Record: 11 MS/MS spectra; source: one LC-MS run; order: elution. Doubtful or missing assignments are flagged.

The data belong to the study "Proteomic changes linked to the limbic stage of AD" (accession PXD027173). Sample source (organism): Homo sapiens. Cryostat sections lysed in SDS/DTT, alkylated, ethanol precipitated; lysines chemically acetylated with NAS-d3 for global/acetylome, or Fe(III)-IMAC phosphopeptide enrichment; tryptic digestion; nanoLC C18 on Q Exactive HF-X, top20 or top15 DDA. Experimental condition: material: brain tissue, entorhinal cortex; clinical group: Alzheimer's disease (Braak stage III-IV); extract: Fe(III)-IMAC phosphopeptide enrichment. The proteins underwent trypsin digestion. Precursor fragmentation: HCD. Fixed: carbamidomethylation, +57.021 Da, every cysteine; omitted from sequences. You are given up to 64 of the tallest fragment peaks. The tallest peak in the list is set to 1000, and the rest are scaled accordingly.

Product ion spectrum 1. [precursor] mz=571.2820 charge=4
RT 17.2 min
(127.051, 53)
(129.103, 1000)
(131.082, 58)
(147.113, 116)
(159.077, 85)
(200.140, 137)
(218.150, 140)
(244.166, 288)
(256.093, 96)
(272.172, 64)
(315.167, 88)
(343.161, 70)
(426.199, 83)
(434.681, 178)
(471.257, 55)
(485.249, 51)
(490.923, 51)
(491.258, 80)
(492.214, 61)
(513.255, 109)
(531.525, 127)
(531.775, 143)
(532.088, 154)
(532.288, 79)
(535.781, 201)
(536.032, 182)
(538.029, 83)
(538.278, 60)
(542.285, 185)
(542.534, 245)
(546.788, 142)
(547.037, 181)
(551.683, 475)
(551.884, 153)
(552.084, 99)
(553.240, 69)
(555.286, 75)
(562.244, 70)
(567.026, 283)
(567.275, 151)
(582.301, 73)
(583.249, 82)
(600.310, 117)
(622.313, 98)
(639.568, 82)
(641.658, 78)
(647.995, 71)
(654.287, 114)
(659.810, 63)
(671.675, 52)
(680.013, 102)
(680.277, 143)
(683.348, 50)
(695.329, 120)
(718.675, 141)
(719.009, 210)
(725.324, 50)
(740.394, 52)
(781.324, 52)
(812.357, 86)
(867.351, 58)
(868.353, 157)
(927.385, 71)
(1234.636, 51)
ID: KADGVKPQTNSTKN(+0.98)SAAAT(+79.97)SPK, medium / KADGVKPQTN(+0.98)STKNSAAAT(+79.97)SPK, very low
Observed mass: 2281.099 Da
Labelled peaks for the first candidate: 147.113 y1+ | 244.166 y2+ | 583.249 y5+ | 654.287 y6+ | 725.324 y7+ | 812.357 y8+ | 927.385 y9+ | 718.675 y21+++ | 200.140 b2+ | 315.167 b3+ | 471.257 b5+ | 490.923 b14+++ | 129.103 y1-H2O+ | 555.286 b11-NH3++ | 546.788 precursor-H3PO4++++ | 567.026 precursor-NH3++++ | 343.161 internal ADGV | 491.258 b14+++ 13C | 547.037 precursor-H3PO4++++ 13C | 567.275 precursor-NH3++++ 13C | 719.009 y21+++ 13C

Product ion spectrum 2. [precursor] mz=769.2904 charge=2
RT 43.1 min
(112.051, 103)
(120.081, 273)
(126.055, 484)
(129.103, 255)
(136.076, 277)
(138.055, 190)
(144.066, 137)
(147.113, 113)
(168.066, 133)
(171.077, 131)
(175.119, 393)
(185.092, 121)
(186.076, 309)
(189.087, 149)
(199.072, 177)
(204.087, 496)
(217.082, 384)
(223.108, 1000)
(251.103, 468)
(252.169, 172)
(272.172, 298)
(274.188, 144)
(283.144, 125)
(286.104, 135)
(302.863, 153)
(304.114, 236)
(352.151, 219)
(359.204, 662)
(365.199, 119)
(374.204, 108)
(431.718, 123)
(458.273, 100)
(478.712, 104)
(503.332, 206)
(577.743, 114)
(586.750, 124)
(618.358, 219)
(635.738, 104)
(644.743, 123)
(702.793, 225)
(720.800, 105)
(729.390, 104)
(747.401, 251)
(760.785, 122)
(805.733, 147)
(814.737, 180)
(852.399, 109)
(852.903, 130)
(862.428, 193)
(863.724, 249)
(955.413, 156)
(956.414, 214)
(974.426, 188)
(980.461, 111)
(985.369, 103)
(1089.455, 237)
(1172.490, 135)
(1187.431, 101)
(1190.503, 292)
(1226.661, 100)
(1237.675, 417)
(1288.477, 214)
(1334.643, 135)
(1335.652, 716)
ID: SYTDS(+79.97)SDDEVSPR, medium / SYTDSS(+79.97)DDEVSPR, very low
The site of the modification is ambiguous.
Observed mass: 1536.566 Da
Labelled peaks for the first candidate: 175.119 y1+ | 272.172 y2+ | 359.204 y3+ | 458.273 y4+ | 251.103 b2+ | 352.151 b3+ | 223.108 a2+ | 136.076 imm(Y)

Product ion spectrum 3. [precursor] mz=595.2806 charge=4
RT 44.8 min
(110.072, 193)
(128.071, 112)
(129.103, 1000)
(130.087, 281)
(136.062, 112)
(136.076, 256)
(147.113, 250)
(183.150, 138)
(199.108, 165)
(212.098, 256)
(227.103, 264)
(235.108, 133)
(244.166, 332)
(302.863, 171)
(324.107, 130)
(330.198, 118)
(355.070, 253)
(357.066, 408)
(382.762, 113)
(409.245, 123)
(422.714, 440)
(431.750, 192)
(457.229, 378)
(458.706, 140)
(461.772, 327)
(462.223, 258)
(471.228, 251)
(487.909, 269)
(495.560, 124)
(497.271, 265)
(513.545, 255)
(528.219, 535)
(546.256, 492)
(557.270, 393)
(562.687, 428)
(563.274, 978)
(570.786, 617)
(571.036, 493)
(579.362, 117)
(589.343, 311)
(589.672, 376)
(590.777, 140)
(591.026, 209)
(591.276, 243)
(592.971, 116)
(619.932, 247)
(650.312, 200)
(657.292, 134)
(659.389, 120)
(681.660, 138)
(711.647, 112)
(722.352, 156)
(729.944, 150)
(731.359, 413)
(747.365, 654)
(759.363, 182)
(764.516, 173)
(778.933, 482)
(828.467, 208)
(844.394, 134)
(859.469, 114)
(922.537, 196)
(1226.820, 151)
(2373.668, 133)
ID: RS(+79.97)PTHEKN(+0.98)TMGAQEAHIYVK, very low / RS(+79.97)PTHEKNTMGAQEAHIYVK selected as M+1, very low / RS(+79.97)PTHEKNTMGAQ(+0.98)EAHIYVK, very low
Deamidation and a 13C precursor both add about 1 Da.
Observed mass: 2377.093 Da
Labelled peaks for the first candidate: 147.113 y1+ | 409.245 y3+ | 659.389 y5+ | 330.198 y5++ | 859.469 y7+ | 324.107 b2+ | 458.706 b7++ | 657.292 b17+++ | 711.647 b18+++ | 129.103 y1-H2O+ | 130.087 y1-NH3+ | 570.786 precursor-H3PO4++++ | 590.777 precursor-H2O++++ | 591.026 precursor-NH3++++ | 110.072 imm(H) | 136.076 imm(Y) | 571.036 precursor-H3PO4++++ 13C | 591.276 precursor-NH3++++ 13C

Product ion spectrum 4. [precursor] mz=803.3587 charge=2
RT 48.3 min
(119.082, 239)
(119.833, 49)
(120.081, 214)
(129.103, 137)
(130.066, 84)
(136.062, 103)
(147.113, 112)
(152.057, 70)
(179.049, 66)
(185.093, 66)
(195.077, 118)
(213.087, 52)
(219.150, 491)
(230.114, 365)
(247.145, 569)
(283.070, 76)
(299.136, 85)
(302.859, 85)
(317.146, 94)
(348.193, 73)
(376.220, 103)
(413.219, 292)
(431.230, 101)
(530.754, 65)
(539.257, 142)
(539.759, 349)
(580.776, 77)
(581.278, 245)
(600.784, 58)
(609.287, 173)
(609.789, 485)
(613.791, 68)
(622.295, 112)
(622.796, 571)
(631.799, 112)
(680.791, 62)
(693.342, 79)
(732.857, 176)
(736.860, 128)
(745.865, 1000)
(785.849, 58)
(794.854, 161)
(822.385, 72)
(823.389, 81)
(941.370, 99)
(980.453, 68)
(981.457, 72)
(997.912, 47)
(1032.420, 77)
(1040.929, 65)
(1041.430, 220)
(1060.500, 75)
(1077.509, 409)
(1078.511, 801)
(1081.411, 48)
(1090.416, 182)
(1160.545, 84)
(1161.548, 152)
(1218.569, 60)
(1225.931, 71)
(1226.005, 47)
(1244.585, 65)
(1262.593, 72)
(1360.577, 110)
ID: FVTT(+79.97)PGTETSETQK, high
Calculated monoisotopic mass: 1604.6971 Da | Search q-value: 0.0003 | Observed mass: 1604.703 Da | Termini: one end was not made by the enzyme
Labelled peaks: 147.113 y1+ | 376.220 y3+ | 693.342 y6+ | 822.385 y7+ | 980.453 y9+ | 1077.509 y10+ | 539.257 y10++ | 247.145 b2+ | 348.193 b3+ | 129.103 y1-H2O+ | 1160.545 y11-H3PO4+ | 580.776 y11-H3PO4++ | 431.230 b4-H3PO4+ | 219.150 a2+ | 120.081 imm(F) | 981.457 y9+ 13C

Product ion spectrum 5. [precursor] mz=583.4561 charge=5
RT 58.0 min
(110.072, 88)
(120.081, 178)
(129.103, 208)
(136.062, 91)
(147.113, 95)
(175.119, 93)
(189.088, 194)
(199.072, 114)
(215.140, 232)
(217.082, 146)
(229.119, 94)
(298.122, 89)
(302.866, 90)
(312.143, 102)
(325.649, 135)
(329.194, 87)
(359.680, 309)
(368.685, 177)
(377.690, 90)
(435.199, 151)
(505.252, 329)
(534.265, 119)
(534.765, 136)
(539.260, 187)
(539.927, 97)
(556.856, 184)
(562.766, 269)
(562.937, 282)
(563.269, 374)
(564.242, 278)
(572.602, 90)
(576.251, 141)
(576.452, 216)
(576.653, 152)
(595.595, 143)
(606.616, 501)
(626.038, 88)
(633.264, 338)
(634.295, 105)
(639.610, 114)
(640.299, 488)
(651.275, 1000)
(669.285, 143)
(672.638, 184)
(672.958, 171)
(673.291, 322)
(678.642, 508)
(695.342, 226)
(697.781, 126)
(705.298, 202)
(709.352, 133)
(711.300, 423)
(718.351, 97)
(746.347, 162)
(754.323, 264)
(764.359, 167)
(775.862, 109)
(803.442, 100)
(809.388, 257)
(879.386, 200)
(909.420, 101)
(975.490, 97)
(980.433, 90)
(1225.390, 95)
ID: ESVHESIDT(+79.97)MSPMHKN(+0.98)GDKEFQTGK, fairly high
Calculated monoisotopic mass: 2912.2358 Da | Observed mass: 2912.244 Da
Labelled peaks: 147.113 y1+ | 709.352 y6+ | 505.252 y9++ | 562.766 y10++ | 695.342 y12++ | 809.388 y14++ | 539.927 y14+++ | 672.958 y17+++ | 711.300 y18+++ | 217.082 b2+ | 669.285 b6+ | 129.103 y1-H2O+ | 909.420 y16-H2O++ | 199.072 b2-H2O+ | 435.199 b4-H2O+ | 564.242 b5-H2O+ | 651.275 b6-H2O+ | 764.359 b7-H2O+ | 879.386 b8-H2O+ | 980.433 b9-H3PO4+ | 189.088 a2+ | 110.072 imm(H) | 120.081 imm(F) | 563.269 y10++ 13C | 673.291 y17+++ 13C

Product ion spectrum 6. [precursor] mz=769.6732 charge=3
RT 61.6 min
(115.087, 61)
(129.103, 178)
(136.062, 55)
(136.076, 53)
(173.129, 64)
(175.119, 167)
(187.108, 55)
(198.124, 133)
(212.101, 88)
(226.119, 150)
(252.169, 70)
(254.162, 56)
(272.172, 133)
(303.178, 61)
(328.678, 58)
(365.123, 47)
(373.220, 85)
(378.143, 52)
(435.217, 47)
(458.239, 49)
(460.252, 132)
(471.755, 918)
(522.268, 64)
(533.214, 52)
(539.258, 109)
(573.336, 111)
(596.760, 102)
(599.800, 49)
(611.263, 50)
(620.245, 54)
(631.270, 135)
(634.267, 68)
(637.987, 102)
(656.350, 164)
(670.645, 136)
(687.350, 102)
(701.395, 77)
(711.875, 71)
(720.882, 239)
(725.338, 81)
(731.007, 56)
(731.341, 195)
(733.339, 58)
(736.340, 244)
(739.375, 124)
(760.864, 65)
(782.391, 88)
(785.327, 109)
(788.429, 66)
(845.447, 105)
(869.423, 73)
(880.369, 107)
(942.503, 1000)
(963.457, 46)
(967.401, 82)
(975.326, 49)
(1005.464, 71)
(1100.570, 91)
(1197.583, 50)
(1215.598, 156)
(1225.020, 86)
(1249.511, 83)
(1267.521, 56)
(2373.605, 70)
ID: SKS(+79.97)PAS(+79.97)TSSVN(+0.98)GTPGSQLSTPR, fairly high
Calculated monoisotopic mass: 2305.9829 Da | Observed mass: 2305.998 Da
Labelled peaks: 175.119 y1+ | 272.172 y2+ | 373.220 y3+ | 460.252 y4+ | 573.336 y5+ | 701.395 y6+ | 788.429 y7+ | 845.447 y8+ | 942.503 y9+ | 471.755 y9++ | 1100.570 y11+ | 1215.598 y12+ | 254.162 y2-H2O+ | 1197.583 y12-H2O+ | 198.124 b2-H2O+ | 365.123 b3-H2O+ | 533.214 b5-H2O+ | 620.245 b6-H3PO4+ | 975.326 b9-H2O+ | 1267.521 b13-H3PO4+ | 634.267 b13-H3PO4++ | 187.108 internal SV

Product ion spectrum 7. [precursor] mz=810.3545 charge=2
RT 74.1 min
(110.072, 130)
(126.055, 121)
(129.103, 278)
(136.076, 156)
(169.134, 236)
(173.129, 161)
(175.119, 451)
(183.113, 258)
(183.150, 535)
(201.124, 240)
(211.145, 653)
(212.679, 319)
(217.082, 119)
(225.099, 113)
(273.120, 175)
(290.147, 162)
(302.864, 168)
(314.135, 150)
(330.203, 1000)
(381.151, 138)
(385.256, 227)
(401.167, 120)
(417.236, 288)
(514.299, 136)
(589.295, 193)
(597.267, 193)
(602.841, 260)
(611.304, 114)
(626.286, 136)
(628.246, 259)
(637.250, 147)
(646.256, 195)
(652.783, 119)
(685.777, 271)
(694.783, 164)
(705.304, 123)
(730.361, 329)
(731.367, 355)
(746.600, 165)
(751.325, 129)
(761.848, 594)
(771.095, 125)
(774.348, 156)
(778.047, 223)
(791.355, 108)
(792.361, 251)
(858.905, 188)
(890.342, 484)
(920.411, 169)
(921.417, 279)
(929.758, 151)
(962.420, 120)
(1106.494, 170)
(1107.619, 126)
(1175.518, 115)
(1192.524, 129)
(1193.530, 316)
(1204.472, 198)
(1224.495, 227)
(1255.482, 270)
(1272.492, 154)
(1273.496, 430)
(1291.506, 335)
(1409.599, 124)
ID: SHSS(+79.97)PSLNPDTSPIT, low / SHSSPS(+79.97)LNPDTSPIT, very low / SHS(+79.97)SPSLNPDTSPIT, very low
The site of the modification is ambiguous.
Observed mass: 1618.694 Da
Labelled peaks for the first candidate: 330.203 y3+ | 417.236 y4+ | 730.361 y7+ | 225.099 b2+ | 890.342 b8+ | 381.151 b4-H3PO4+ | 792.361 b8-H3PO4+ | 1192.524 b12-H3PO4+ | 1272.492 b12-H2O+ | 314.135 internal PDT | 401.167 internal PDTS | 611.304 internal PDTSPI | 110.072 imm(H)

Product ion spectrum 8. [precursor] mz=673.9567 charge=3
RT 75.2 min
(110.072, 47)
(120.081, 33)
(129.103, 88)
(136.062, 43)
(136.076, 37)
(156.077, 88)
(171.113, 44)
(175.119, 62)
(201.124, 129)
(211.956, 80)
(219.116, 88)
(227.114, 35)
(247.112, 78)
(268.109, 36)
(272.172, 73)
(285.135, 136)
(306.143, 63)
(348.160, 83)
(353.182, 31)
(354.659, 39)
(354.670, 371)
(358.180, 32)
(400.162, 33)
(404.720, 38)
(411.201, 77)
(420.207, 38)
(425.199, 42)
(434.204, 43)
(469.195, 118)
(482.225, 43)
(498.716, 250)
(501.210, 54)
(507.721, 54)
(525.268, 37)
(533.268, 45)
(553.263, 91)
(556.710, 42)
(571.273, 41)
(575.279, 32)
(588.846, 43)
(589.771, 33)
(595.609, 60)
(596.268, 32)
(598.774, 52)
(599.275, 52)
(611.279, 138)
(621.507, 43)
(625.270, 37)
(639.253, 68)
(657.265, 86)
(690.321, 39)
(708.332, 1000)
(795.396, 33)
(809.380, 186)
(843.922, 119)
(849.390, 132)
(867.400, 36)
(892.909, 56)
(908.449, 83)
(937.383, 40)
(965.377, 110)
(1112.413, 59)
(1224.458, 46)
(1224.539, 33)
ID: FHDTSS(+79.97)PLM(+15.99)VTPPSAEAH, medium / FHDTS(+79.97)SPLM(+15.99)VTPPSAEAH, very low
The site of the modification is ambiguous.
Observed mass: 2018.848 Da
Labelled peaks for the first candidate: 156.077 y1+ | 227.114 y2+ | 611.279 y6+ | 306.143 y6++ | 708.332 y7+ | 354.670 y7++ | 809.380 y8+ | 908.449 y9+ | 285.135 b2+ | 400.162 b3+ | 501.210 b4+ | 965.377 b8+ | 1112.413 b9+ | 556.710 b9++ | 690.321 y7-H2O+ | 657.265 b6-H3PO4+ | 867.400 b8-H3PO4+ | 434.204 b8-H3PO4++ | 507.721 b9-H3PO4++ | 937.383 a8+ | 201.124 internal VT | 219.116 internal M(+15.99)V-CO | 247.112 internal M(+15.99)V | 348.160 internal M(+15.99)VT | 353.182 internal PPSA | 358.180 internal PLM(+15.99) | 482.225 internal PPSAE | 553.263 internal PPSAEA | 110.072 imm(H) | 120.081 imm(F)

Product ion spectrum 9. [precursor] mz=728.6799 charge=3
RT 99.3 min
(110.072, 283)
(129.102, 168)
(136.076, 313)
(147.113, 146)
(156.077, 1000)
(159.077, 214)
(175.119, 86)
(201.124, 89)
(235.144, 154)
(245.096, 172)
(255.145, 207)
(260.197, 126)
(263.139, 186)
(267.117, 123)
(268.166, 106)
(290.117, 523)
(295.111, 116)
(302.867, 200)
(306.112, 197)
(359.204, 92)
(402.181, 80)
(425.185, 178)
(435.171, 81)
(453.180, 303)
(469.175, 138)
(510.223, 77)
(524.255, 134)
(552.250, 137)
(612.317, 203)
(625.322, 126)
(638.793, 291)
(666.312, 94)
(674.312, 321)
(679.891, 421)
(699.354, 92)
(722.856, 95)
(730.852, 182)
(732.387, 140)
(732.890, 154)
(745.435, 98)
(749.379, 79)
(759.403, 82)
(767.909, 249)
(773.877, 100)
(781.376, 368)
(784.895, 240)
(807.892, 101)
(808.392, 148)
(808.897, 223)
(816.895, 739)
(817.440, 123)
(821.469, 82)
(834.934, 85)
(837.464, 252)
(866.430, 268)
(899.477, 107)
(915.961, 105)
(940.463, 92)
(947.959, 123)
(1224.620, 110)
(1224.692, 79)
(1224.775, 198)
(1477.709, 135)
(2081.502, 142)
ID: TGMYVATLAGSQS(+79.97)PKPLM(+15.99)VH, fairly high / TGMYVATLAGS(+79.97)QSPKPLM(+15.99)VH, very low
The site of the modification is ambiguous.
Calculated monoisotopic mass: 2183.0156 Da | Observed mass: 2183.018 Da | Termini: one end was not made by the enzyme
Labelled peaks for the first candidate: 156.077 y1+ | 255.145 y2+ | 402.181 y3+ | 612.317 y5+ | 837.464 y7+ | 638.793 y11++ | 674.312 y12++ | 730.852 y13++ | 781.376 y14++ | 816.895 y15++ | 866.430 y16++ | 947.959 y17++ | 159.077 b2+ | 290.117 b3+ | 453.180 b4+ | 552.250 b5+ | 940.463 y8-CH4SO+ | 625.322 y12-H3PO4++ | 732.387 y14-H3PO4++ | 749.379 y14-CH4SO++ | 767.909 y15-H3PO4++ | 784.895 y15-CH4SO++ | 807.892 y15-H2O++ | 817.440 y16-H3PO4++ | 915.961 y17-CH4SO++ | 435.171 b4-H2O+ | 425.185 a4+ | 524.255 a5+ | 235.144 internal YV-CO | 263.139 internal YV | 267.117 internal MY-CO | 295.111 internal MY | 110.072 imm(H) | 136.076 imm(Y) | 732.890 y14-H3PO4++ 13C | 808.392 y15-H2O++ 13C | 808.897 y15-H2O++ 13C2

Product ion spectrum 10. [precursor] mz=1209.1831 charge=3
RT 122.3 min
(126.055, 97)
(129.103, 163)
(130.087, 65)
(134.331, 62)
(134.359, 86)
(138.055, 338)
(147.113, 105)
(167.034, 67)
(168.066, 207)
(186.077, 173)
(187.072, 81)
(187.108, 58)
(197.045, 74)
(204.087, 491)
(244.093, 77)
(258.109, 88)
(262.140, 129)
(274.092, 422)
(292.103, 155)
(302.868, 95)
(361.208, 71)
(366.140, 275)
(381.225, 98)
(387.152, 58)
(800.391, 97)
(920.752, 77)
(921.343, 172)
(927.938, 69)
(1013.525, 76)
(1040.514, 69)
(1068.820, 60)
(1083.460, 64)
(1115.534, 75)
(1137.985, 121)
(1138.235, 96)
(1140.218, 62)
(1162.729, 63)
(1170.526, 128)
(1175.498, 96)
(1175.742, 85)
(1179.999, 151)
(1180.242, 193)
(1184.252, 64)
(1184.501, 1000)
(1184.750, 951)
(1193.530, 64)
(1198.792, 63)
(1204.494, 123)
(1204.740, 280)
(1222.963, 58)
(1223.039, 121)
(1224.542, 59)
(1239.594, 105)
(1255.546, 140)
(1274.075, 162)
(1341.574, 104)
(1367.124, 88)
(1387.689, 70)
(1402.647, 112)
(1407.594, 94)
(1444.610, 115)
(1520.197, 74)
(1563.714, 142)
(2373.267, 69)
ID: S(+79.97)SSSASSFASVVEETEGVDGEDTGLESVSSSGTPHK selected as M+2, very low / SSSSAS(+79.97)SFASVVEETEGVDGEDTGLESVSSSGTPHK selected as M+2, very low / SSSSASS(+79.97)FASVVEETEGVDGEDTGLESVSSSGTPHK selected as M+2, very low / SSSSASSFAS(+79.97)VVEETEGVDGEDTGLESVSSSGTPHK selected as M+2, very low
The site of the modification is ambiguous.
Observed mass: 3624.527 Da (M+2 peak)
Labelled peaks for the first candidate: 147.113 y1+ | 381.225 y3+ | 800.391 y8+ | 1115.534 y11+ | 129.103 y1-H2O+ | 130.087 y1-NH3+ | 244.093 b3-H3PO4+

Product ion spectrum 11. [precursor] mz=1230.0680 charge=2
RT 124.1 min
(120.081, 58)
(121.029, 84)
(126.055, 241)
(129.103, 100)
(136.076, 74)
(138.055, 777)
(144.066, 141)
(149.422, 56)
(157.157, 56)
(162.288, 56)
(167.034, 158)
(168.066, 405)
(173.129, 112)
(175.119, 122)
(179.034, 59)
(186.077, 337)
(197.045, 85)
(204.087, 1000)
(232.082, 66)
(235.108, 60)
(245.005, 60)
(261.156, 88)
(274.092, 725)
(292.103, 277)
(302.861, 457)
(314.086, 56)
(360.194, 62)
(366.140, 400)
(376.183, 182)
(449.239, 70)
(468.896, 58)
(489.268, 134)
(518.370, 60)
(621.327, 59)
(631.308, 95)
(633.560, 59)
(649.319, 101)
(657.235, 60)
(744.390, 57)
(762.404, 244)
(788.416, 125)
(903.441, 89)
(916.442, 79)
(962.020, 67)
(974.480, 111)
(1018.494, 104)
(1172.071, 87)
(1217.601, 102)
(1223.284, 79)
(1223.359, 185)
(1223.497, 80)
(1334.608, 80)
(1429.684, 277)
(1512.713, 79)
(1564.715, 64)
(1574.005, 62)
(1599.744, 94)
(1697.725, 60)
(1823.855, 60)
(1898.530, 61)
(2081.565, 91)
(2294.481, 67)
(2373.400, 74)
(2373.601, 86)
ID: AYLTAELST(+79.97)PDGSVADGEILDNK, fairly high / AYLTAELS(+79.97)TPDGSVADGEILDNK, very low
The site of the modification is ambiguous.
Calculated monoisotopic mass: 2458.1152 Da | Observed mass: 2458.121 Da | Termini: one end was not made by the enzyme
Labelled peaks for the first candidate: 261.156 y2+ | 376.183 y3+ | 489.268 y4+ | 788.416 y7+ | 903.441 y8+ | 974.480 y9+ | 1217.601 y12+ | 1429.684 y14+ | 1697.725 y16+ | 235.108 b2+ | 449.239 b4+ | 649.319 b6+ | 762.404 b7+ | 129.103 y1-H2O+ | 1512.713 y15-H3PO4+ | 1599.744 y16-H3PO4+ | 631.308 b6-H2O+ | 744.390 b7-H2O+ | 621.327 a6+ | 136.076 imm(Y)